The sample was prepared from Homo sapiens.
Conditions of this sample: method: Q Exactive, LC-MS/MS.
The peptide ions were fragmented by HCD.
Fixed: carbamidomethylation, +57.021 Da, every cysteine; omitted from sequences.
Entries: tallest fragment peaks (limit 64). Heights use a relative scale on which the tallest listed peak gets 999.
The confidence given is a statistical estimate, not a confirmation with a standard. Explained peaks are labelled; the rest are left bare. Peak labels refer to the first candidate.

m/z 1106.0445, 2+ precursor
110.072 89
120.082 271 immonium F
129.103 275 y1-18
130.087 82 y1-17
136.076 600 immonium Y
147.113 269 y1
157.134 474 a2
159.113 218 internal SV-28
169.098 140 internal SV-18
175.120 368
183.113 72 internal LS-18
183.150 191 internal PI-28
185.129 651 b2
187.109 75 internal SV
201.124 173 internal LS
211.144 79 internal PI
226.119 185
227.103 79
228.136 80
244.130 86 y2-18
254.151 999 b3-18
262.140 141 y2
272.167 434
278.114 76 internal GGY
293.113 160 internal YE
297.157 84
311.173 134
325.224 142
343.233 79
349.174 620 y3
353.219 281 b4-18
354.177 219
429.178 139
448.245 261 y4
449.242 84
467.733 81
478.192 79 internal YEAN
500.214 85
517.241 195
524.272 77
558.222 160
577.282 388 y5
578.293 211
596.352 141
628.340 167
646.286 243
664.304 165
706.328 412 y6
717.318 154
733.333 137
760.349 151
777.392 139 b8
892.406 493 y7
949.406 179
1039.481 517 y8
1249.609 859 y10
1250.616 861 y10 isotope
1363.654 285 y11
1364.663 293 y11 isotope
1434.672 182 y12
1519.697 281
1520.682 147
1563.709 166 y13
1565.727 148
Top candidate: ALSVGGYEANPIFWEEVSDK (0.99)
Mods: none
Monoisotopic mass: 2210.0532 Da
Error: +9.6 ppm
Explained intensity: 69%
Backbone bonds with an ion: 13 of 19
Protein's organism: Homo sapiens